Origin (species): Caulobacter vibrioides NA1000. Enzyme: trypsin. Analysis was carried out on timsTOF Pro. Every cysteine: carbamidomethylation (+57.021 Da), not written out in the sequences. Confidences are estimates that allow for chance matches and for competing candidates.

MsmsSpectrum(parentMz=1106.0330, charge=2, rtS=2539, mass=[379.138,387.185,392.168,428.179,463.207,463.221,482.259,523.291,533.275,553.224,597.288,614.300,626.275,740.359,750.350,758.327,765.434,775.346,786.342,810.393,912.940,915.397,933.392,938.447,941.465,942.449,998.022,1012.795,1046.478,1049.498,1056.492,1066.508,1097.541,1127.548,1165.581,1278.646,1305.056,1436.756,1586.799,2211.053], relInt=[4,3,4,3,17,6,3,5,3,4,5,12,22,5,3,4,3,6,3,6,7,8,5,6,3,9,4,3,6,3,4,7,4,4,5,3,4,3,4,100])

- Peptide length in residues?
  Its length is 20 residues.

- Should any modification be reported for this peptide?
  No, none to report.

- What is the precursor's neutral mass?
  First m/z − 1.00728, then × 2: 2210.051 Da.

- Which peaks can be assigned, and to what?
  y3 +CGR = 392.168, y4 +A = 463.207, y5 +Y = 626.275, y7 +AL = 810.393, y8 +Q = 938.447, y9 +Q = 1066.508, y10 +V = 1165.581, y11 +L = 1278.646, y13 +SA = 1436.756, y16 2+ +LDC = 912.940, y17 2+ +G = 941.465, b4 = 387.185, b9 = 933.392, b10 +L = 1046.478, y9-NH3 = 1049.498, b5-H2O = 482.259, b6-H2O = 597.288, b9-H2O = 915.397, b11-H2O = 1127.548, precursor = 2211.053

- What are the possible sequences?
  ESLGLDCSALVQQALYACGR
Estimated confidence: confident